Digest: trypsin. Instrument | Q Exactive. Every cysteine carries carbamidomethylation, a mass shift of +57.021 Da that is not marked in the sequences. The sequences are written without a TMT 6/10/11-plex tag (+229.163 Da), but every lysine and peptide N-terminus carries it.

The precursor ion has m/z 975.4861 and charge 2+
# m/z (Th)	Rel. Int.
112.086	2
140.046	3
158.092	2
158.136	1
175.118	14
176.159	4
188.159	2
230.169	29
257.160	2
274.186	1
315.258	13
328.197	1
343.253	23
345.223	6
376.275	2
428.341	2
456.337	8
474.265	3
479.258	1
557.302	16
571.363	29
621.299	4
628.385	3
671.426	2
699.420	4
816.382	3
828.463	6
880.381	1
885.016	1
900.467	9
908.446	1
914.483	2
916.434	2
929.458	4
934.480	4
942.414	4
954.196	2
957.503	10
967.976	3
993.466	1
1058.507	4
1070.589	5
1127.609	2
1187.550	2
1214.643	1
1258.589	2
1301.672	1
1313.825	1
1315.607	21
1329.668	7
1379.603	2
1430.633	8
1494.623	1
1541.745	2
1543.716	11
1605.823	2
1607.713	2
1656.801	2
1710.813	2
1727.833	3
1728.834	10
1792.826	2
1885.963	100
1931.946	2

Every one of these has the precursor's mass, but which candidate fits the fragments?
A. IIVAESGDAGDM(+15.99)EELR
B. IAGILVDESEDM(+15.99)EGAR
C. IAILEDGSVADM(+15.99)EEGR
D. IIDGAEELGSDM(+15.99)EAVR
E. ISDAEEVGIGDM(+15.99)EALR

D fits best. The b and y ions that match come to 5 for A, 3 for B, 3 for C, 21 for D and 3 for E.

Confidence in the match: 99%
Labelled peaks: intact tag at 230.169, b3 at 571.363, b1 at 343.253, y13-64 at 1315.607, y5-64 at 557.302, y1 at 175.118, a1 at 315.258, y15-64 at 1543.716, b7 at 957.503, b2 at 456.337, y14-64 at 1430.633, b11 at 1329.668, y3 at 345.223, b6 at 828.463, b8 at 1070.589, y9-64 at 929.458, b5 at 699.420, y5 at 621.299, y10-64 at 1058.507, b4 at 628.385, y4 at 474.265, y8-64 at 816.382, y13 at 1379.603, imm R-17 at 112.086, b13-64 at 1541.745, a5 at 671.426, y15 at 1607.713, b9 at 1127.609, a2 at 428.341, y1-17 at 158.092, y11-64 at 1187.550, y12-64 at 1258.589, y2-17 at 257.160, b10 at 1214.643, y14 at 1494.623, y8 at 880.381, y2 at 274.186, a11 at 1301.672, y3-17 at 328.197, y9 at 993.466